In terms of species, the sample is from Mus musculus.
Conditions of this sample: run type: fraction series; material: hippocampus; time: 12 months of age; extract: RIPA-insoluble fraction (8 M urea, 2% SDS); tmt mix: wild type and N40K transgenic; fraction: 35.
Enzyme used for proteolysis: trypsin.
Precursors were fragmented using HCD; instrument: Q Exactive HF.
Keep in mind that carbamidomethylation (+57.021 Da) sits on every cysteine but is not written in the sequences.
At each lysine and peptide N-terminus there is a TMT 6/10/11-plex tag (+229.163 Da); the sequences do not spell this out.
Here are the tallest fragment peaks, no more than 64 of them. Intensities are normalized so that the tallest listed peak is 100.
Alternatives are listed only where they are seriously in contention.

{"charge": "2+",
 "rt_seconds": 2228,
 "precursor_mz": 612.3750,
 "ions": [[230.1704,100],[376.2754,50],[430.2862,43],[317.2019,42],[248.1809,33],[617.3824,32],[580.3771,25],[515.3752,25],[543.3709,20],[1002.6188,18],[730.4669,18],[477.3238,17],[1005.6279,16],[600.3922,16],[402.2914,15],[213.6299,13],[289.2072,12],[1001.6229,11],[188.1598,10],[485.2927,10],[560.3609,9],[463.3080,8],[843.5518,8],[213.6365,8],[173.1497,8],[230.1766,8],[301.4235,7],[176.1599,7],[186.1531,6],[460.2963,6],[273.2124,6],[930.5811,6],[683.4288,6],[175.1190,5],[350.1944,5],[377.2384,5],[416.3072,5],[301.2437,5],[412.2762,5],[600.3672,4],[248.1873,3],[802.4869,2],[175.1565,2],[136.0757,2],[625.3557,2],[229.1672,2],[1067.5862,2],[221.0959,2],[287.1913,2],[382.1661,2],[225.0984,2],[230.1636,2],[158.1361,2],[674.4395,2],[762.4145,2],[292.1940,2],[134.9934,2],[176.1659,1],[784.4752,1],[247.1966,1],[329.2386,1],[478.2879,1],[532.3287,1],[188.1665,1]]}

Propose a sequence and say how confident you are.
1) SLIGM[Oxidation]TK, probability 0.99

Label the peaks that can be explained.
376.28 -> y1 | 477.32 -> y2 | 317.20 -> b1 | 430.29 -> b2 | 543.37 -> b3 | 600.39 -> b4 | 460.30 -> y2-NH3 | 560.36 -> y3-CH4SO | 617.38 -> y4-CH4SO | 730.47 -> y5-CH4SO | 843.55 -> y6-CH4SO | 412.28 -> b2-H2O | 683.43 -> b5-CH4SO | 784.48 -> b6-CH4SO | 289.21 -> a1 | 402.29 -> a2 | 515.38 -> a3 | 580.38 -> p-CH4SO^2 | 230.17 -> tag ion